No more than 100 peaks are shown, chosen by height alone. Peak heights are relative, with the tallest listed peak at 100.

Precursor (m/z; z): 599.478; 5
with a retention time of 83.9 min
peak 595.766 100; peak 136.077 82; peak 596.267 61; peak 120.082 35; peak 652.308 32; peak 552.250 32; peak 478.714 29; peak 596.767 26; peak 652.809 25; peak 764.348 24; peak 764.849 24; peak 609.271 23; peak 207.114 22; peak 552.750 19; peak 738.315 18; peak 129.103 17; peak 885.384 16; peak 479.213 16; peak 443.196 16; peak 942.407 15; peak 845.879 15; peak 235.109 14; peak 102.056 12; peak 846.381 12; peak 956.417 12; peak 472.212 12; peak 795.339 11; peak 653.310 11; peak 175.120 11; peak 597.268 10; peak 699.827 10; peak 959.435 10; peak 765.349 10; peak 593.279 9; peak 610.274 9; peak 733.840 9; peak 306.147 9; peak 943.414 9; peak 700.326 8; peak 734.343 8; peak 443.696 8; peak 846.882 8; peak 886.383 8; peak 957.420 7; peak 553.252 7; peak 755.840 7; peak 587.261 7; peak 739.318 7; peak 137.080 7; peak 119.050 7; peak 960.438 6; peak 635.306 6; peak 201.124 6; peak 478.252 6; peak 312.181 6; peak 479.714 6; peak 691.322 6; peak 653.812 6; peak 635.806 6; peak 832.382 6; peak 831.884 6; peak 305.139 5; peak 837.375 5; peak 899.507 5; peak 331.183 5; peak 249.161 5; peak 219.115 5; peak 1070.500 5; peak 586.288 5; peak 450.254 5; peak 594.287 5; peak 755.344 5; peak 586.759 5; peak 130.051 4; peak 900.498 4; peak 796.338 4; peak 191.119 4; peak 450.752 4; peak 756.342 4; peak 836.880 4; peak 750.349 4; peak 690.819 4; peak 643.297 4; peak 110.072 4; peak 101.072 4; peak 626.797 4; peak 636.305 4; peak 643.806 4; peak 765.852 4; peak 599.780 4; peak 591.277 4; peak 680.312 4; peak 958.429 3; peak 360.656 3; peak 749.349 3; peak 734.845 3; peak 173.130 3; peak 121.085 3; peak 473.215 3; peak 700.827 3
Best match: KAMFDSDFKQAEEYLSFAFEHC[+57.0215]HR
Certainty: 99%
Calculated monoisotopic mass: 2992.3272 Da; Explained intensity: 91%; Neutral mass: 2992.354 Da; Order not shown by the fragments: K1-M3, Q10-A11
Marked peaks: 101.072 [imm Q], 102.056 [imm E], 110.072 [imm H], 120.082 [imm F], 121.085 [imm F isotope], 136.077 [imm Y], 137.080 [imm Y isotope], 173.130 [LS-CO internal], 175.120 [y_1], 191.119 [FA-CO internal], 201.124 [LS internal], 207.114 [SF-CO internal], 219.115 [FA internal], 235.109 [SF internal], 305.139 [y_4++], 306.147 [SFA internal], 312.181 [y_2], 331.183 [b_3], 360.656 [y_5-H2O++], 443.196 [y_6++], 443.696 [y_6++ isotope], 450.254 [a_4], 472.212 [y_3], 473.215 [y_3 isotope], 478.252 [b_4], 478.714 [y_7++], 479.213 [y_7++ isotope], 479.714 [y_7++ 2nd isotope], 552.250 [y_8++], 552.750 [y_8++ isotope], 553.252 [y_8++ 2nd isotope], 586.759 [y_9-H2O++], 591.277 [b_10-NH3++], 593.279 [b_5], 594.287 [b_5 isotope], 595.766 [y_9++], 596.267 [y_9++ isotope], 596.767 [y_9++ 2nd isotope], 597.268 [y_9++ 3rd isotope], 609.271 [y_4], 610.274 [y_4 isotope], 626.797 [b_11-NH3++], 635.306 [b_11++], 635.806 [b_11++ isotope], 636.305 [b_11++ 2nd isotope], 643.297 [y_10-H2O++], 652.308 [y_10++], 652.809 [y_10++ isotope], 653.310 [y_10++ 2nd isotope], 653.812 [y_10++ 3rd isotope], 680.312 [b_6], 690.819 [b_12-H2O++], 691.322 [b_12-H2O++ isotope], 699.827 [b_12++], 700.326 [b_12++ isotope], 700.827 [b_12++ 2nd isotope], 733.840 [y_11++], 734.343 [y_11++ isotope], 734.845 [y_11++ 2nd isotope], 738.315 [y_5], 739.318 [y_5 isotope], 755.344 [b_13-H2O++], 755.840 [b_13-NH3++], 756.342 [b_13-NH3++ isotope], 764.348 [b_13++], 764.849 [b_13++ isotope], 765.349 [b_13++ 2nd isotope], 765.852 [b_13++ 3rd isotope], 795.339 [b_7], 796.338 [b_7 isotope], 836.880 [b_14-H2O++], 837.375 [b_14-H2O++ isotope], 845.879 [b_14++], 846.381 [b_14++ isotope], 846.882 [b_14++ 2nd isotope], 885.384 [y_6], 886.383 [y_6 isotope], 942.407 [b_8], 943.414 [b_8 isotope], 956.417 [y_7], 957.420 [y_7 isotope], 958.429 [y_7 2nd isotope], 1070.500 [b_9]

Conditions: Biological source: Homo sapiens. Experimental condition: extract: whole proteome; method: triplex SILAC (light/medium/heavy), basic reversed-phase fractionation, Q Exactive; silac mix: light DMSO, medium lenalidomide 1 uM, heavy lenalidomide 10 uM; fraction: 18. Peptides were produced with trypsin as the protease. MS/MS fragmentation: HCD.